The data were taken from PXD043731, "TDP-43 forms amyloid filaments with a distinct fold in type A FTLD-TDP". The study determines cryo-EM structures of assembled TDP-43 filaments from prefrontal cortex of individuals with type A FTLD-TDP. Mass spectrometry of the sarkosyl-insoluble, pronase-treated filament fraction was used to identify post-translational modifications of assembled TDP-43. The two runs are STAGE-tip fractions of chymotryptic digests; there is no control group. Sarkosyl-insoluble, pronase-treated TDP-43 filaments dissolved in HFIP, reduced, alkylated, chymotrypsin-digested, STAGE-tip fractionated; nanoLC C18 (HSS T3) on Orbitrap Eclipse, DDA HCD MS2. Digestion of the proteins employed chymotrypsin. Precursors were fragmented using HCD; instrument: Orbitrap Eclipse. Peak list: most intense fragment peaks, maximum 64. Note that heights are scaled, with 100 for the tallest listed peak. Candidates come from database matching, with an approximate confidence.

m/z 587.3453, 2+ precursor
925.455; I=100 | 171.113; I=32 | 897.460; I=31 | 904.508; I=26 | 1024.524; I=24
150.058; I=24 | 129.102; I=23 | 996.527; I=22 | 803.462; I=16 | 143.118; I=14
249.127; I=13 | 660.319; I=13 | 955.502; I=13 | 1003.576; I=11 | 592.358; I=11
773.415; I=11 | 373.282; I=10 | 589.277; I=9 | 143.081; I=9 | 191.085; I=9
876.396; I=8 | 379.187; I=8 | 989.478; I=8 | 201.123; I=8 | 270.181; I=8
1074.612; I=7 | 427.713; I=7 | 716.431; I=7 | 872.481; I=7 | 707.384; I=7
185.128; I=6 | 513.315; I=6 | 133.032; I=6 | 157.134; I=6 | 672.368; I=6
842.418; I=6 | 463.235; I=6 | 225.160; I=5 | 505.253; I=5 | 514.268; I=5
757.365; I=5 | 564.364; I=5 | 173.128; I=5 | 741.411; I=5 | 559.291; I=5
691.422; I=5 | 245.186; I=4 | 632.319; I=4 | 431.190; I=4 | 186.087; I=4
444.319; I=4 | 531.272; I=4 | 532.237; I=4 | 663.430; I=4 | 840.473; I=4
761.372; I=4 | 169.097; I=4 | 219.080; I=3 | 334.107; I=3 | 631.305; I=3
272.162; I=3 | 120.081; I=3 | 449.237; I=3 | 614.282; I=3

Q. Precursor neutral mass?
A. Using (m/z − 1.00728) × 2, the mass is 1172.676 Da.

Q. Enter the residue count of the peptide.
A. It contains 12 residues.

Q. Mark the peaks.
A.
245.186	y2 +LL
373.282	y3 +K
444.319	y4 +A
716.431	y7 +SNA
803.462	y8 +S
904.508	y9 +T
1003.576	y10 +V
1074.612	y11 +A
171.113	b2 +VA
270.181	b3 +V
143.118	a2
272.162	internal-AVT

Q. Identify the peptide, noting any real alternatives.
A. VAVTSSNAAKLL 0.99
Likely co-fragmented peptide: ALLDQQGSRW, charge 2, m/z 587.30; its peaks: b2 185.128, y4 505.253, y6 761.372, y7 876.396, y8 989.478